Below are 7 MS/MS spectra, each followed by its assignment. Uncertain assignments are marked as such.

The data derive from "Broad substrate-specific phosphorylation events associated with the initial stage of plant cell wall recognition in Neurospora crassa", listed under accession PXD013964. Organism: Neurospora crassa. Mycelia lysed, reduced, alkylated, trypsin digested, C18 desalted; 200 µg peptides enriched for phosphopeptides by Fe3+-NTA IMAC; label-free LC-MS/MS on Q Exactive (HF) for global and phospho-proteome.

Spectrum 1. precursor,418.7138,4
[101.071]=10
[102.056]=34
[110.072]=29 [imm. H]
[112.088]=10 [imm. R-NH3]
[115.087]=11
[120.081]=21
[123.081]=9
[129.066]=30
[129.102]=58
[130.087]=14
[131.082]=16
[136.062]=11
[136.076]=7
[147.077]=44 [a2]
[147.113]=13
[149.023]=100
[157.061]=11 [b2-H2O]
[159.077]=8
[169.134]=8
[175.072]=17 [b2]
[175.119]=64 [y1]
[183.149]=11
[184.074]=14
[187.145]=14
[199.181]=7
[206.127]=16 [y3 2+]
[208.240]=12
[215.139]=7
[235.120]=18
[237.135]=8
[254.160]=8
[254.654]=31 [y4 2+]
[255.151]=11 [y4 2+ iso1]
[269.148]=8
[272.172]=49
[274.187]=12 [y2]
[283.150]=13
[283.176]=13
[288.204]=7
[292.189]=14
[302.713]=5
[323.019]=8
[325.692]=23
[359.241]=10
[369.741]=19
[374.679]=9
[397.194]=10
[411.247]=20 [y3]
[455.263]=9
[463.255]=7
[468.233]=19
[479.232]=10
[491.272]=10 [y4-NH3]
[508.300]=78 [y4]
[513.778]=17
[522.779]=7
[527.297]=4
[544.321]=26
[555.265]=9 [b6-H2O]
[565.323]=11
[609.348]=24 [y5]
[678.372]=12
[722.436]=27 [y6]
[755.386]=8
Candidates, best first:
1) SSAGRNS(+79.97)PLLTPHVR, high
2) SS(+79.97)AGRNSPLLTPHVR, very low
Monoisotopic mass: 1670.8254 Da
Error: +0.4 ppm
Intensity explained: 35%
Bond coverage: 7 of 14

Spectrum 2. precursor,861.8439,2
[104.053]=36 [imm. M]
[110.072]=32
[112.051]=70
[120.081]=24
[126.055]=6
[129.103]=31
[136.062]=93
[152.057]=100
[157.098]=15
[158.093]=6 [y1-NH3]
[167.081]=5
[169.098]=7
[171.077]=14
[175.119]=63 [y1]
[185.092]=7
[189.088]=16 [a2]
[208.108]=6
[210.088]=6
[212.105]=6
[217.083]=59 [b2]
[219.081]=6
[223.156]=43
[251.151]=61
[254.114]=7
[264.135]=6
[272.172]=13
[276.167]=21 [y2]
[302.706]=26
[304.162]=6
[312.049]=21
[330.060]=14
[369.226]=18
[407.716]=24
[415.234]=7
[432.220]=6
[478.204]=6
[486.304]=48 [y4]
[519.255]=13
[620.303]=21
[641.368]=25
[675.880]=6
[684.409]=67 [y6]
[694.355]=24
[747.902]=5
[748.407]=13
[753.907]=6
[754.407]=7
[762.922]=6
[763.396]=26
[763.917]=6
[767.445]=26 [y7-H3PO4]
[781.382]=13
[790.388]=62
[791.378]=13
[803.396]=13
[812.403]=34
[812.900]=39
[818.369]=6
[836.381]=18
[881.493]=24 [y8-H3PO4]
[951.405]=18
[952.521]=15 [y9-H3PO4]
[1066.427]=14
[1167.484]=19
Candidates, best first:
1) TDMS(+79.97)SAANT(+79.97)PTPITR, low
2) TDMSS(+79.97)AANT(+79.97)PTPITR, low

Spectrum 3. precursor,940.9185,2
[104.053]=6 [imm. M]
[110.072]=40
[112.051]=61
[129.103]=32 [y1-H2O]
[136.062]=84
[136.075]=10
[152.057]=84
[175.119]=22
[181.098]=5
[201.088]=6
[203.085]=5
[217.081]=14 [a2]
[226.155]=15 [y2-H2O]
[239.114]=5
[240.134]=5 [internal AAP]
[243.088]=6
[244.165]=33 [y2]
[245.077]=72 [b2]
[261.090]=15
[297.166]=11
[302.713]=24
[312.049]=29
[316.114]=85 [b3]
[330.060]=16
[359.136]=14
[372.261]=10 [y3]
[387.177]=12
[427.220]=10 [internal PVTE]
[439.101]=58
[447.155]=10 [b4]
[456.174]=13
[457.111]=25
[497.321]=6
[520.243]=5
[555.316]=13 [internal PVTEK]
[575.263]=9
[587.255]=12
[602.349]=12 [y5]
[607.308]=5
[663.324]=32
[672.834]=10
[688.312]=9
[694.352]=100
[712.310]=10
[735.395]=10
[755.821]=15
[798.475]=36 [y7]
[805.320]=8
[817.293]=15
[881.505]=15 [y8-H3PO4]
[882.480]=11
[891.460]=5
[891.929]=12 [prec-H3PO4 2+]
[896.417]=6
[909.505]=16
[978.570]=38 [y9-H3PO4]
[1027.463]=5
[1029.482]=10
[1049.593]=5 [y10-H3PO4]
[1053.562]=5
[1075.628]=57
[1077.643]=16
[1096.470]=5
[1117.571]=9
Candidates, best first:
1) DEAMESAAPT(+79.97)PVTEKPK, very high
Monoisotopic mass: 1879.8275 Da
Error: -2.7 ppm
Intensity explained: 31%
Bond coverage: 7 of 16

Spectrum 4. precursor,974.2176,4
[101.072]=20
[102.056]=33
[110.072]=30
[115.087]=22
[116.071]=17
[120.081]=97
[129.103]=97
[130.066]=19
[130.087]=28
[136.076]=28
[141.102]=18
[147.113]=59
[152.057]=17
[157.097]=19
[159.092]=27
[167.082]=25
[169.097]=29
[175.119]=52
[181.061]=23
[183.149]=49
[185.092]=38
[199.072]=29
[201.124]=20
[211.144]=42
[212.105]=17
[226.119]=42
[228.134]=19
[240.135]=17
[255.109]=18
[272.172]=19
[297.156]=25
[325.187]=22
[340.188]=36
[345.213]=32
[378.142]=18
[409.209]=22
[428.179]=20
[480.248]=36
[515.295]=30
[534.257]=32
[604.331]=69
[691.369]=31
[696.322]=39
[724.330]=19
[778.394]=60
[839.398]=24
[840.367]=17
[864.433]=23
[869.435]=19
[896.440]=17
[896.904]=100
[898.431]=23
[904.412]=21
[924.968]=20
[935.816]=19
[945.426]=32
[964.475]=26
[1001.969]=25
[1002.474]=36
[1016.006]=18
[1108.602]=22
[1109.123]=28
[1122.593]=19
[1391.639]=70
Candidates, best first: none found

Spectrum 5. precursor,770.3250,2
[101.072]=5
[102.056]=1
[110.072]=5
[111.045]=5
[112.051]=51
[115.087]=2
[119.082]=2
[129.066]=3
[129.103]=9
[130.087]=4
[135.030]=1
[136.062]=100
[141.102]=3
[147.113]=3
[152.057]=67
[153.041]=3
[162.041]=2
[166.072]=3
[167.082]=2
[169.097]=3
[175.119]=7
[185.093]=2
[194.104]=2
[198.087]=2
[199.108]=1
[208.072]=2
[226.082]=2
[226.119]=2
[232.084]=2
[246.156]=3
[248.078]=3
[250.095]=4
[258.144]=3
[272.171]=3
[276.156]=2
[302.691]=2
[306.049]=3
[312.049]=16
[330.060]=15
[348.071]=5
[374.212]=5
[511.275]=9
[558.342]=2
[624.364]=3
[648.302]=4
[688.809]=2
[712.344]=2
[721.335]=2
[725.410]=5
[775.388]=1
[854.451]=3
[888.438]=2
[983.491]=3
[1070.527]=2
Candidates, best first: no confident match

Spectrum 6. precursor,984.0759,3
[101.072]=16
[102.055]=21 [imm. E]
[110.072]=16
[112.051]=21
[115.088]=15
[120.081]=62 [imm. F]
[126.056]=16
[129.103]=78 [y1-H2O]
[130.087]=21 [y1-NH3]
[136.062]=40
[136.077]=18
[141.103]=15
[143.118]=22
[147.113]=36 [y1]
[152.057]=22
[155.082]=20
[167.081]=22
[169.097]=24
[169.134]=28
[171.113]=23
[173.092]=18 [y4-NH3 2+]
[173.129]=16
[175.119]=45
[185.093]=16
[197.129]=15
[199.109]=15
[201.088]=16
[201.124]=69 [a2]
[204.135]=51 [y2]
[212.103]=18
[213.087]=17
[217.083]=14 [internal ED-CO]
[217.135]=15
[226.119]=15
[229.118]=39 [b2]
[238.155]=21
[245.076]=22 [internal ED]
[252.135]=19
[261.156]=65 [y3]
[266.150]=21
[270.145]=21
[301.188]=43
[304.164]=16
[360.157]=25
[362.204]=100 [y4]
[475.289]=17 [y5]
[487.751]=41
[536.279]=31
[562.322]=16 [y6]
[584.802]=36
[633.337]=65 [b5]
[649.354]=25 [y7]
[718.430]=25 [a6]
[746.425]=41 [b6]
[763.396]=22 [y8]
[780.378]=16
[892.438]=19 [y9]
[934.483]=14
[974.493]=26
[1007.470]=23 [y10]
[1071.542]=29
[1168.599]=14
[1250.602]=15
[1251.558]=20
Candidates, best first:
1) VETFRIPT(+79.97)NEDSDDDEDENSSITGGK, low
2) VETFRIPTNEDS(+79.97)DDDEDENSSITGGK, low

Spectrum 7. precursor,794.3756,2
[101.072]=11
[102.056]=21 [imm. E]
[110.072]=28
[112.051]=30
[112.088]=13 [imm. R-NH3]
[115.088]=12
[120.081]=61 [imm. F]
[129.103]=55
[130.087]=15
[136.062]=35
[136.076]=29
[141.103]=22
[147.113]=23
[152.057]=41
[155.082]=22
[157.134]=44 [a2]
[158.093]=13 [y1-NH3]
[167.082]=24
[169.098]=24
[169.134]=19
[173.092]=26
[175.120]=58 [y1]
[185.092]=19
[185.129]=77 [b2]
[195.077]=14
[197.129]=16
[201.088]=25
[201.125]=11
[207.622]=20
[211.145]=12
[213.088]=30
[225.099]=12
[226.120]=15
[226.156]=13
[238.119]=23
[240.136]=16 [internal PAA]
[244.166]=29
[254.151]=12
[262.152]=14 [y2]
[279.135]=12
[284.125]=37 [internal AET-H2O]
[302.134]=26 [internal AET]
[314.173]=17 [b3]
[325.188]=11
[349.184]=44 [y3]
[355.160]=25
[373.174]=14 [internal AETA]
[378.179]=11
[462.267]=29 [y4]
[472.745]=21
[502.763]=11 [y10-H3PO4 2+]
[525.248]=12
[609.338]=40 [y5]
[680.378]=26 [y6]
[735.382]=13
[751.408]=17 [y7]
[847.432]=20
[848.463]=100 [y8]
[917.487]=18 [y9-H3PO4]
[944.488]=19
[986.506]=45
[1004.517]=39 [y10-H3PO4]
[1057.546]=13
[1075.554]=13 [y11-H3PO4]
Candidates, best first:
1) IAETASS(+79.97)PAAFISSR, high
Monoisotopic mass: 1586.7342 Da
Error: +1.6 ppm
Intensity explained: 46%
Bond coverage: 10 of 14